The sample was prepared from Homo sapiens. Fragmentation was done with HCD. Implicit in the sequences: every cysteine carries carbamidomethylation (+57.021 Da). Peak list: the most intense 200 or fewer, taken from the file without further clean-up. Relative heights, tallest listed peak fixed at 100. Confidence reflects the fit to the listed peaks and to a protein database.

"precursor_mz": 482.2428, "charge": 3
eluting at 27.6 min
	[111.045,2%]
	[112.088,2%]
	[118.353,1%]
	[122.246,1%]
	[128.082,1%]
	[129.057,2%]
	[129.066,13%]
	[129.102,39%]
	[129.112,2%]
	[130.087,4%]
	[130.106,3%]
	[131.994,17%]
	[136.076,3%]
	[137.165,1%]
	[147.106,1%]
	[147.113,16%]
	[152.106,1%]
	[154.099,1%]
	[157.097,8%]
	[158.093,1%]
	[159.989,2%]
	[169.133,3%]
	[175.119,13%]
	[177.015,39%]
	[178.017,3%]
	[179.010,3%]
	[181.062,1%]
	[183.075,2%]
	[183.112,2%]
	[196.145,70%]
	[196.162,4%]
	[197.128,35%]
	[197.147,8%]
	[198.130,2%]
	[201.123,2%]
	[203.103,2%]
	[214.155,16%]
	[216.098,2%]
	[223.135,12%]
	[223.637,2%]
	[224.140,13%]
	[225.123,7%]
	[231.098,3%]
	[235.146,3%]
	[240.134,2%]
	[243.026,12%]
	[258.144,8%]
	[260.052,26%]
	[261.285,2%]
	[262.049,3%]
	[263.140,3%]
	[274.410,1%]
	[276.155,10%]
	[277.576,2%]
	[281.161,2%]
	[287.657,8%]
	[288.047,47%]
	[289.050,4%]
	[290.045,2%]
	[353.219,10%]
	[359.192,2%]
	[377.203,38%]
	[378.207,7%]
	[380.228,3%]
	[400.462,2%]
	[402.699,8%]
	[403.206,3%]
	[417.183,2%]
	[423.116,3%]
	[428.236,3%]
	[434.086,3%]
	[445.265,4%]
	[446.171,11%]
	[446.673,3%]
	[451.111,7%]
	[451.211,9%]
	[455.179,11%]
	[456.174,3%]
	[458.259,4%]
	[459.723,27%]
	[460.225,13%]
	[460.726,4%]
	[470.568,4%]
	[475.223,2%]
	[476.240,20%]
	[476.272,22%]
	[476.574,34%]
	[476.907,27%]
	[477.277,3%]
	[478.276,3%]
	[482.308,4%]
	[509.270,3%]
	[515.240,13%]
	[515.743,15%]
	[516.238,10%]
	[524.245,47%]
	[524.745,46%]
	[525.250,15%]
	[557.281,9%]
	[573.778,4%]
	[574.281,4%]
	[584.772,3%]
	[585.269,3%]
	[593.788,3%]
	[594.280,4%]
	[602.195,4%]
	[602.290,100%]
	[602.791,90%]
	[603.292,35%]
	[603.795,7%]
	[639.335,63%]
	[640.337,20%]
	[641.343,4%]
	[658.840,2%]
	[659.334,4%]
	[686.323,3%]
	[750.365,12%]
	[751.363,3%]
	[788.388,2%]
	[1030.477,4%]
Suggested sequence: QIGVENTEENRR
Reliability: 99%
Lower-ranked matches: -
Modified residues: none
Elemental formula: C57H97N21O23
Share of listed intensity explained: 46%
Protein match: Fructose-bisphosphate aldolase C (ALDOC, P09972)
Position in protein: 46-57
Measured neutral mass: 1443.707 Da
Assignments:
  175.119 y1
  445.265 y3
  223.135 y3²⁺
  287.657 y4²⁺
  402.699 y6²⁺
  459.723 y7²⁺
  524.245 y8²⁺
  573.778 y9²⁺
  602.290 y10²⁺
  158.093 y1-NH3
  428.236 y3-NH3
  557.281 y4-NH3
  686.323 y5-NH3
  451.211 y7-NH3²⁺
  515.240 y8-H2O²⁺
  224.140 b2-H2O
  225.123 b2-NH3
  281.161 b3-H2O
  380.228 b4-H2O
  509.270 b5-H2O
  214.155 a2
  476.240 p-H2O³⁺
  112.088 imm R-NH3
  223.637 y3²⁺ isotope
  460.225 y7²⁺ isotope
  460.726 y7²⁺ 2nd isotope
  476.574 p-H2O³⁺ isotope
  476.907 p-H2O³⁺ 2nd isotope
  515.743 y8-H2O²⁺ isotope
  524.745 y8²⁺ isotope
  525.250 y8²⁺ 2nd isotope
  574.281 y9²⁺ isotope
  602.791 y10²⁺ isotope
  603.292 y10²⁺ 2nd isotope
  603.795 y10²⁺ 3rd isotope